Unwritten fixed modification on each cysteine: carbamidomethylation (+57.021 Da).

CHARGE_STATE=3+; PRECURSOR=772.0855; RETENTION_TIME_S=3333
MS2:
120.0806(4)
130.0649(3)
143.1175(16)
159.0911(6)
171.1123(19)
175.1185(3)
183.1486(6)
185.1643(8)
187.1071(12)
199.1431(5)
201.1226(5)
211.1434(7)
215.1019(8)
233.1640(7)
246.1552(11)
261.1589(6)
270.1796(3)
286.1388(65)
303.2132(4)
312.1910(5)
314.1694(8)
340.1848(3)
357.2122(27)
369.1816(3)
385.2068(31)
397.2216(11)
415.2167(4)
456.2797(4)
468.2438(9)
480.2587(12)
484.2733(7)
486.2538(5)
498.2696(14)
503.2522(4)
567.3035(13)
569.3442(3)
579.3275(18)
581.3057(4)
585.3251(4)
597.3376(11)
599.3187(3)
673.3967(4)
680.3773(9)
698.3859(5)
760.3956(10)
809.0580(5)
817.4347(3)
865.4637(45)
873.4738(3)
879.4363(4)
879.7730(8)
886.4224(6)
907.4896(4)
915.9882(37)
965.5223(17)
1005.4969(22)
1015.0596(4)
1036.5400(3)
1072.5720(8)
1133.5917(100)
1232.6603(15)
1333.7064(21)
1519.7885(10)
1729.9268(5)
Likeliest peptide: VADVVTPLWTVPYAEQLERK
Chance of being right: 0.99
Modified residues: none; Monoisotopic mass: 2313.2369 Da; Error: -1.0 ppm; Share of listed intensity explained: 76%; Bonds covered: 13 of 19; Order not fixed by the main ion series: V1-A2, P7-L8, A14-E15, Q16-E18, R19-K20
Matched peaks: a2 = 143.1175; immonium W = 159.0911; b2 = 171.1123; PL-CO internal = 183.1486; DV-CO internal = 187.1071; VV internal = 199.1431; VT internal = 201.1226; PL internal = 211.1434; DV internal = 215.1019; b3 = 286.1388; y2 = 303.2132; TPL internal = 312.1910; DVV internal = 314.1694; a4 = 357.2122; b4 = 385.2068; PLW internal = 397.2216; DVVT internal = 415.2167; a5 = 456.2797; b5 = 484.2733; TPLW internal = 498.2696; y9(2+) = 567.3035; b6 = 585.3251; PLWTV internal = 597.3376; y5 = 673.3967; y12(2+) = 760.3956; y14(2+) = 865.4637; y7 = 873.4738; y15(2+) = 915.9882; y16(2+) = 965.5223; y17(2+) = 1015.0596; y8 = 1036.5400; y18(2+) = 1072.5720; y9 = 1133.5917; y10 = 1232.6603; y11 = 1333.7064; y12 = 1519.7885; y14 = 1729.9268

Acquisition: Organism(s): Homo sapiens. Peptides were generated by digestion with trypsin. Tandem mass spectra were obtained by HCD.